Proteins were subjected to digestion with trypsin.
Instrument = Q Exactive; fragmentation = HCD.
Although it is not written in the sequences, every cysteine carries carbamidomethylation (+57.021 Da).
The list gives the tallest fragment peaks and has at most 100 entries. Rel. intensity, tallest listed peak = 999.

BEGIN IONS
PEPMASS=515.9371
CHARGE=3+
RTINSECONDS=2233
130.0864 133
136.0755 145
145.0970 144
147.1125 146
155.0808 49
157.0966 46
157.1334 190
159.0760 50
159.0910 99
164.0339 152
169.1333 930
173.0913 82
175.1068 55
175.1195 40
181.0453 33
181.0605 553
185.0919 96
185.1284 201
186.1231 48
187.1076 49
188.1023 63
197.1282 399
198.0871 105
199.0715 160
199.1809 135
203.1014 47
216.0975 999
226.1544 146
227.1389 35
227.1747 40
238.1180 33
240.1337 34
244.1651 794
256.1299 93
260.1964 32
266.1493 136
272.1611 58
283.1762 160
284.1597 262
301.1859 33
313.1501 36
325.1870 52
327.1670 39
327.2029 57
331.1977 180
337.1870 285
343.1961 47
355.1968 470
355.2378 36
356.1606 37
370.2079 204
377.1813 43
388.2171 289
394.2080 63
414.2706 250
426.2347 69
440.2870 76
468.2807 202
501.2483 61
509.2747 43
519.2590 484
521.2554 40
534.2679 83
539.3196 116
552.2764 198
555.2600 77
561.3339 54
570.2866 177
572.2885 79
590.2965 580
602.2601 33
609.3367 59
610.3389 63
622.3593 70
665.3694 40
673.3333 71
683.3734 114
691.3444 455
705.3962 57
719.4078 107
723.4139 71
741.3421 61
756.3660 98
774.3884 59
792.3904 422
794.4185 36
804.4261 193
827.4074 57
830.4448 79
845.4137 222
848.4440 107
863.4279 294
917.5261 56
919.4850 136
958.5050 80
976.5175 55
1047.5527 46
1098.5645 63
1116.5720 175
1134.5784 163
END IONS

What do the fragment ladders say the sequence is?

Taking the precursor at m/z 515.9371 with its charge of 3+, we get a neutral mass of 1544.789 Da.

y series (read from the C-terminus; start 19.018, water plus a proton):
y1 147.1125: +128.0947 = K
y2 244.1651: +97.0526 = P
y3 331.1977: +87.0326 = S
y4 388.2171: +57.0194 = G
y5 519.2590: +131.0419 = M
y6 590.2965: +71.0375 = A
y7 691.3444: +101.0479 = T
y8 792.3904: +101.0460 = T
y9 863.4279: +71.0375 = A
y10 976.5175: +113.0896 = L/I
y11 1047.5527: +71.0352 = A
y12 1134.5784: +87.0257 = S
Delta (MH+ - last y): 411.22 = a gap of unknown composition

b ions, from the N-terminus, starting at a proton (1.007):
b2 216.0975: +215.0902 = possibly N + T, or Q + S
b3 313.1501: +97.0526 = P
b? 570.2866: +257.1365 = possibly E + K, or R + T
b? 683.3734: +113.0868 = L/I

The complement of y 1134.5784 lies 99.08 from b 313.1501: V

What the steps support is [215.0902]PVSALATTAMGSPK; they leave the rest open. Read L as L or I.

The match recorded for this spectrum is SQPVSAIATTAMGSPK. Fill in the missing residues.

215.0902: SQ, 215.091 by calculation
The peptide's calculated mass is 1544.787 Da.

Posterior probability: 99%
Labelled peaks: y1-NH3 (130.0864), AT-CO internal (145.0970), y1 (147.1125), AT-H2O internal (155.0808), y3-H2O(2+) (157.0966), AI-CO internal (157.1334), SA internal (159.0760), PV-CO internal (169.1333), AT internal (173.0913), TT-CO internal (175.1068), SP internal (185.0919), AI internal (185.1284), VS internal (187.1076), a2 (188.1023), PV internal (197.1282), b2-H2O (198.0871), b2-NH3 (199.0715), TT internal (203.1014), b2 (216.0975), y2-H2O (226.1544), y2-NH3 (227.1389), y2 (244.1651), PVS-H2O internal (266.1493), SAI internal (272.1611), PVS internal (284.1597), b3 (313.1501), QPV internal (325.1870), y3 (331.1977), SAIA internal (343.1961), PVSA internal (355.1968), y4-H2O (370.2079), y4 (388.2171), b4-H2O (394.2080), PVSAI internal (468.2807), y5-H2O (501.2483), y5 (519.2590), PVSAIA internal (539.3196), b6-H2O (552.2764), b6 (570.2866), y6-H2O (572.2885), y6 (590.2965), y7-H2O (673.3333), b7 (683.3734), y7 (691.3444), y8 (792.3904), y9-H2O (845.4137), y9 (863.4279), y10-H2O (958.5050), y10 (976.5175), y11 (1047.5527), y12-H2O (1116.5720), y12 (1134.5784)